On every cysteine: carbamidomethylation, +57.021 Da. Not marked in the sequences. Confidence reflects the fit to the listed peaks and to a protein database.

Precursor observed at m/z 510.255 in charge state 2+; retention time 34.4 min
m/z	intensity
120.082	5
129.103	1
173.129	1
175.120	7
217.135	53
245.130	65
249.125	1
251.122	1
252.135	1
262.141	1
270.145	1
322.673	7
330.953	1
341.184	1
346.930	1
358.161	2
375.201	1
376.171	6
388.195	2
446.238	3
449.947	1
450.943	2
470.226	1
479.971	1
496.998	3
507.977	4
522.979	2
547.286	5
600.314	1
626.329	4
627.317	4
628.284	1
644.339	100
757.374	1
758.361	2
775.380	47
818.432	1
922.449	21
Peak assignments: 175.120 -> y1 +R | 375.201 -> y3 +AE | 446.238 -> y4 +A | 547.286 -> y5 +T | 644.339 -> y6 +P | 322.673 -> y6^2+ | 775.380 -> y7 +M | 388.195 -> y7^2+ | 922.449 -> y8 +F | 245.130 -> b2 +PF | 376.171 -> b3 +M | 626.329 -> y6-H2O | 627.317 -> y6-NH3 | 757.374 -> y7-H2O | 758.361 -> y7-NH3 | 358.161 -> b3-H2O | 217.135 -> a2 | 252.135 -> int(PTA-H2O) | 270.145 -> int(PTA) | 341.184 -> int(PTAA) | 470.226 -> int(PTAAE) | 120.082 -> Imm-F
Match: PFMPTAAER - 0.99
Modifications: none
Formula: C45H70N12O13S
Explained intensity: 93%
Bonds covered: 7 of 8
Neutral mass: 1018.495 Da
Stretches of unproven order: A7-E8

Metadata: Organism(s): Homo sapiens. Digestion was done with trypsin. Fragmented using HCD.